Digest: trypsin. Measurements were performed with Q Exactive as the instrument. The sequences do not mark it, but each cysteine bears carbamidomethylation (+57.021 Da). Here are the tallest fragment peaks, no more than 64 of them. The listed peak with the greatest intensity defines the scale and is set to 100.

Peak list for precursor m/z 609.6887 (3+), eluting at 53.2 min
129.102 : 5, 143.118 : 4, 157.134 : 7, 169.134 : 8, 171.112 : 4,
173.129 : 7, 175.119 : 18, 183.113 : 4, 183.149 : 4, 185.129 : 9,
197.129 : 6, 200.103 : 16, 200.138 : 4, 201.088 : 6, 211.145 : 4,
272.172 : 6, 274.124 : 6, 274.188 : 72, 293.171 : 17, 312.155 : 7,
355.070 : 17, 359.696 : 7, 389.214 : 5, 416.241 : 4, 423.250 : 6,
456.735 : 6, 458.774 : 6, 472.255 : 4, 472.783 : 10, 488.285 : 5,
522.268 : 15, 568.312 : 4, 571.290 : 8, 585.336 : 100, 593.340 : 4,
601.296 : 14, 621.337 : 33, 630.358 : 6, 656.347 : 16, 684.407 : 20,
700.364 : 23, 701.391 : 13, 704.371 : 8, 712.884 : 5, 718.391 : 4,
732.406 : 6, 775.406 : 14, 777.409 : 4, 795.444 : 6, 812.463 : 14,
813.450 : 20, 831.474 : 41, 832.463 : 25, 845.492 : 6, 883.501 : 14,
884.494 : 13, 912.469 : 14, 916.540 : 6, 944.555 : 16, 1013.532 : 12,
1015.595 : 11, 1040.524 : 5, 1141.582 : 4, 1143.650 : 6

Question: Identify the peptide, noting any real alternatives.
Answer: VLGHDVPLLAQVPVDVR (firm, 99%)

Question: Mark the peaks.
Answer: 143.12 -> int. LG-CO, 157.13 -> int. LA-CO, 169.13 -> int. VP-CO, 171.11 -> int. LG, 175.12 -> y1, 183.15 -> int. PL-CO, 185.13 -> int. LA, 197.13 -> int. VP, 200.10 -> int. AQ, 211.15 -> int. PL, 274.19 -> y2, 293.17 -> y5²⁺, 312.16 -> int. DVP, 359.70 -> b7²⁺, 389.21 -> y3, 416.24 -> b8²⁺, 472.78 -> b9²⁺, 488.29 -> y4, 522.27 -> b5, 568.31 -> y5-NH3, 585.34 -> y5, 593.34 -> a6, 621.34 -> b6, 684.41 -> y6, 718.39 -> b7, 795.44 -> y7-NH3, 812.46 -> y7, 831.47 -> b8, 883.50 -> y8, 944.56 -> b9, 1015.60 -> b10, 1143.65 -> b11

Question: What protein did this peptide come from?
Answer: Iron-sulfur cluster carrier protein (FRAAL6085, Q0RCW5), residues 314 to 330.

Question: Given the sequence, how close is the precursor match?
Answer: Compared with the calculated m/z (609.6877), the error amounts to +1.6 ppm.